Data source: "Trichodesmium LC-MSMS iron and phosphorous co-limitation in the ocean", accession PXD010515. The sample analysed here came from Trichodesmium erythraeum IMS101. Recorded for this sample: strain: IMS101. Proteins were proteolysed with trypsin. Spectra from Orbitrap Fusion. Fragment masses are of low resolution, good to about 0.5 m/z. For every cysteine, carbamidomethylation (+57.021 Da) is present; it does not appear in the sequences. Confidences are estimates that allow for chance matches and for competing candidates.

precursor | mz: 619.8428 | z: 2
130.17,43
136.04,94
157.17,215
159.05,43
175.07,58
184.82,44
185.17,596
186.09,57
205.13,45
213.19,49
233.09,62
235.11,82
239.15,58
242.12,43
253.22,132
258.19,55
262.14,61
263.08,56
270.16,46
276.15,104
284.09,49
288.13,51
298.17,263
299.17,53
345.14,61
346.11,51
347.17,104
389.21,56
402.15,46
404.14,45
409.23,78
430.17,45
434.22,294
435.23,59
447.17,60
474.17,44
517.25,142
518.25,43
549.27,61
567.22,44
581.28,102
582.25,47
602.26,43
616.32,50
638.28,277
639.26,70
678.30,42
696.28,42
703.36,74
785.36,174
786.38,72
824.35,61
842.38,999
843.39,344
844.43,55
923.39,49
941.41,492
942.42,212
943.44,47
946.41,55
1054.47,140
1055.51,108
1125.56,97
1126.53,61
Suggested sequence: IAIVGFGFSAEK
Probability correct: 99%
Elemental formula: C59H91N13O16; Calculated monoisotopic mass: 1237.6707 Da; Precursor error: +0.3 ppm; Explained intensity: 69%; Observed mass: 1237.671 Da; Order not fixed by the main ion series: E11-K12
Explained peaks:
  842.38 y8
  185.17 b2
  941.41 y9
  843.39 y8+i
  434.22 y4
  638.28 y6
  298.17 b3
  157.17 a2
  942.42 y9+i
  785.36 y7
  1054.47 y10
  1055.51 y10+i
  276.15 y2
  347.17 y3
  581.28 y5
  1125.56 y11
  786.38 y7+i
  639.26 y6+i
  824.35 y8-18
  1126.53 y11+i
  435.23 y4+i
  258.19 y2-18
  923.39 y9-18
  582.25 y5+i
  270.16 a3